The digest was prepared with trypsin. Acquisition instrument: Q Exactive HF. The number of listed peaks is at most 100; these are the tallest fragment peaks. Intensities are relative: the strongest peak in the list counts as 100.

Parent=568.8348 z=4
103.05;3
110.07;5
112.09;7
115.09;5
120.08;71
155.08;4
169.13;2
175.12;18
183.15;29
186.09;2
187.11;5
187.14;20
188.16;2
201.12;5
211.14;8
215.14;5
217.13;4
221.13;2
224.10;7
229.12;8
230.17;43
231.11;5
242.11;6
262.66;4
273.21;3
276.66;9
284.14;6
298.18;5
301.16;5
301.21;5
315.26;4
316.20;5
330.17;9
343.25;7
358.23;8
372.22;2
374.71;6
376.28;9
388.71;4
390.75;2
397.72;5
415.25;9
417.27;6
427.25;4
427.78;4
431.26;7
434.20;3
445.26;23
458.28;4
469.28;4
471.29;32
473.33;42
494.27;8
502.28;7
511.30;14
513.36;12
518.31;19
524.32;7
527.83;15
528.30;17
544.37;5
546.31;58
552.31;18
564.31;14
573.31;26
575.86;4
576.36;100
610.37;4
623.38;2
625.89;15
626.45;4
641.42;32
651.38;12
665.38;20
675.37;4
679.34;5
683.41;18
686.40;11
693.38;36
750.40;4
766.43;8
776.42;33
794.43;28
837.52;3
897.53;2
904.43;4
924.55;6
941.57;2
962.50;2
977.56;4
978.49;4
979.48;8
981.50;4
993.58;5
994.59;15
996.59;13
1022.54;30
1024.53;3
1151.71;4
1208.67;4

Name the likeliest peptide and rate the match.
1) [+229.1629]-AGSTFTIDVPISGRPAPK[+229.1629] 99%

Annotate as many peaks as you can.
376.28: y1+, 473.33: y2+, 544.37: y3+, 641.42: y4+, 427.78: y6++, 941.57: y7+, 471.29: y7++, 527.83: y8++, 1151.71: y9+, 576.36: y9++, 625.89: y10++, 683.41: y11++, 301.21: b1+, 358.23: b2+, 445.26: b3+, 546.31: b4+, 693.38: b5+, 794.43: b6+, 1022.54: b8+, 390.75: y5-NH3++, 837.52: y6-NH3+, 924.55: y7-NH3+, 977.56: y17-H2O++, 427.25: b3-H2O+, 528.30: b4-H2O+, 675.37: b5-H2O+, 776.42: b6-H2O+, 273.21: a1+, 417.27: a3+, 518.31: a4+, 665.38: a5+, 766.43: a6+, 183.15: int. PI-CO, 187.14: int. TI-CO, 201.12: int. IS, 211.14: int. PI, 215.14: int. TI, 229.12: int. ID, 298.18: int. PIS, 301.16: int. SGR, 330.17: int. TID, 511.30: int. PISGR, 112.09: immonium R-NH3, 120.08: immonium F, 230.17: whole tag

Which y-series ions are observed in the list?
y1, y2, y3, y4, y6, y7, y8, y9, y10 and y11.

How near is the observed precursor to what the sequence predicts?
That is an error of +4.8 ppm, since the calculated m/z is 568.8321.